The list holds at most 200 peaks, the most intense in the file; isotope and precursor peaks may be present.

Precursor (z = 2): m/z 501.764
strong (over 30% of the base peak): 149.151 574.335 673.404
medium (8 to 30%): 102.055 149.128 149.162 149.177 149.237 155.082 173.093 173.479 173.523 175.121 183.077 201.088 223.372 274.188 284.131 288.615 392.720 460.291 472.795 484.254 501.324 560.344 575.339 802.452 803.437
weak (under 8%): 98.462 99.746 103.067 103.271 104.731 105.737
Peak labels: y1 +R 175.121, y2 +V 274.188, y3 +K(cm) 460.291, y4 +N 574.335, y5 +V 673.404, y6 +E 802.452, b2 +EA 201.088, y6-H2O++ 392.720, b2-H2O 183.077, a1 102.055, a2 173.093, y4 13C 575.339
Suggested sequence: EAEVNK(cm)VR (75%)

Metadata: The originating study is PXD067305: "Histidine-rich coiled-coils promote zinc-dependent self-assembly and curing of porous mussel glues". Species: Mytilus edulis. Cleaved with trypsin. The peptides were measured on Orbitrap Fusion.